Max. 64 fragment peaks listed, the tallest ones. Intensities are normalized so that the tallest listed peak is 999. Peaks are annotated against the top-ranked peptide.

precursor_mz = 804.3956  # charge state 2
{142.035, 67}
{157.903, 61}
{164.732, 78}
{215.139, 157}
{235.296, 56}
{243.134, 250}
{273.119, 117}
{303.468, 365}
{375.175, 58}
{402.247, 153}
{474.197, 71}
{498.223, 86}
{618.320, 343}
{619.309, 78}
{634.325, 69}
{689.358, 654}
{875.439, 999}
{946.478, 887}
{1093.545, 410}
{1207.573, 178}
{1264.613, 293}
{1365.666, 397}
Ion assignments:
402.247 y4
618.320 y6
689.358 y7
875.439 y8
946.478 y9
1093.545 y10
1207.573 y11
1264.613 y12
1365.666 y13
243.134 b2
498.223 b5-NH3
215.139 a2
273.119 int. TGN
474.197 int. WASE
Putative peptide: LETGNFAWASEGVAR
P(correct): 0.99
Not ruled out: none
Molecular formula: C71H106N20O23; Precursor mass error: +1.7 ppm; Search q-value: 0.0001; Organism: Drosophila melanogaster; Order taken from the database: L1-E2, S10-E11, G12-R15

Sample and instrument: The sample analysed here came from Drosophila melanogaster. Recorded for this sample: material: cultured cells; medium: Schneider's Drosophila medium; time: 48 h. Enzymatic digestion was performed using trypsin. Fragmentation: HCD; instrument: Q Exactive HF.